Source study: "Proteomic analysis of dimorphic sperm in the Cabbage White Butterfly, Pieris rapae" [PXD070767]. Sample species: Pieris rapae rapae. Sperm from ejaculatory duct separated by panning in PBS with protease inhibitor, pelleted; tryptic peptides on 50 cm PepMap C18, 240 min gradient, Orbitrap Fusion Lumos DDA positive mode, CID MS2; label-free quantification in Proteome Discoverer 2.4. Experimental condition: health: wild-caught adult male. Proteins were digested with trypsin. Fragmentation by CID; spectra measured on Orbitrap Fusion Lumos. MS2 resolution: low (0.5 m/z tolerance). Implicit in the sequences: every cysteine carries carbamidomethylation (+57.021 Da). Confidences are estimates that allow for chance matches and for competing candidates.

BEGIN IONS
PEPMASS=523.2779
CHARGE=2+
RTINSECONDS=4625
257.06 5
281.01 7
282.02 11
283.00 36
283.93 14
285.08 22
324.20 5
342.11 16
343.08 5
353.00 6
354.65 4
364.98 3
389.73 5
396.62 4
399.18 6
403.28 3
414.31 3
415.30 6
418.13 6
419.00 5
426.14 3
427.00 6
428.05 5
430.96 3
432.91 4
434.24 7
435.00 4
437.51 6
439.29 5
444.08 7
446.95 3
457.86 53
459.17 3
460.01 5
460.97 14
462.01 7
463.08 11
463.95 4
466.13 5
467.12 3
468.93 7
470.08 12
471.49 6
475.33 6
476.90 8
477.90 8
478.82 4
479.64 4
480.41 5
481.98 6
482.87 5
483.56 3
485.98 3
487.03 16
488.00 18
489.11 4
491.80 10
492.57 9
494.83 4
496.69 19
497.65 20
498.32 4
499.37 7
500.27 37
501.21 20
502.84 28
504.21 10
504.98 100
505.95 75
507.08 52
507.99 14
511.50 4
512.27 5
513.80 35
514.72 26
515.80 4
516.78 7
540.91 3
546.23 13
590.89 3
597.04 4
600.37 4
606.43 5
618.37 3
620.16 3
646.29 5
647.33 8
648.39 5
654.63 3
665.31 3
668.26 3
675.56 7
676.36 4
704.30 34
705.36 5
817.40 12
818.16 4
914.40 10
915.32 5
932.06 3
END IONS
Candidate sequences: {"MPLGFPLDR": "99%"}
Calculated monoisotopic mass: 1044.5426 Da | Error: -1.3 ppm | Explained intensity: 22% | Bonds covered: 6 of 8 | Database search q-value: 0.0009 | Measured neutral mass: 1044.541 Da | Stretches of unproven order: L7-R9
Labelled peaks:
b(3)	342.11
b(4)	399.18
y(3)	403.28
y(8)++	457.86
y(4)	500.27
prec-H2O++	513.80
b(5)	546.23
y(5)	647.33
y(6)	704.30
y(6) isotope	705.36
y(7)	817.40
y(8)	914.40
y(8) isotope	915.32